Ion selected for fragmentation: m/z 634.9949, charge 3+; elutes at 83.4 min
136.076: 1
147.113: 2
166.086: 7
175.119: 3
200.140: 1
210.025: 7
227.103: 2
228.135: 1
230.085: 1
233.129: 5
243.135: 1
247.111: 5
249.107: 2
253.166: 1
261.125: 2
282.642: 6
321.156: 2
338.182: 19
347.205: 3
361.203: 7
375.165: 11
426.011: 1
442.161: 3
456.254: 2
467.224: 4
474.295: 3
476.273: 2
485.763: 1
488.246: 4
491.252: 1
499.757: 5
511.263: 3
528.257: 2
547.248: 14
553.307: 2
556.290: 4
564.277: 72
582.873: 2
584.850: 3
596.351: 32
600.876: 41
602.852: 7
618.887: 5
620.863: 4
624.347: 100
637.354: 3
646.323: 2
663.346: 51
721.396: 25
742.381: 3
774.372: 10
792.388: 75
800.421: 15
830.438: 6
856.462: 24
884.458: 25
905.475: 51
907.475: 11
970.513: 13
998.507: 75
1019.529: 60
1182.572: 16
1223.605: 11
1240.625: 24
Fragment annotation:
175.119 → y1 +R
338.182 → y2 +Y
467.224 → y3 +E
564.277 → y4 +P
282.642 → y4(2+)
663.346 → y5 +V
792.388 → y6 +E
905.475 → y7 +L
1182.572 → y9 +YN
456.254 → b4
553.307 → b5 +P
624.347 → b6 +A
721.396 → b7 +P
361.203 → b7(2+)
884.458 → b8 +Y
998.507 → b9 +N
499.757 → b9(2+)
556.290 → b10(2+) +L
1240.625 → b11 +E
321.156 → y2-NH3
547.248 → y4-NH3
646.323 → y5-NH3
774.372 → y6-H2O
253.166 → b2-NH3
1223.605 → b11-NH3
596.351 → a6
856.462 → a8
970.513 → a9
200.140 → internal NL-CO
227.103 → internal PE
228.135 → internal NL
233.129 → internal PY-CO
243.135 → internal LE
261.125 → internal PY
375.165 → internal PYN
136.076 → Imm-Y
Assignment: IREGPAPYNLEVPEYR (prob. 99%)
PTMs: none
Chemical formula: C86H131N23O26
Explained intensity: 77%
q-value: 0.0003
Precursor neutral mass: 1901.963 Da

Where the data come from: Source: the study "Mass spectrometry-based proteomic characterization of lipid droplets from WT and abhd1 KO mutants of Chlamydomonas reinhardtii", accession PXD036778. The sample was obtained from Chlamydomonas reinhardtii. Experimental condition: material: isolated lipid droplets; treatment: nitrogen starvation; genotype: wild type. Proteins were subjected to digestion with trypsin. For these measurements the instrument was Q Exactive HF.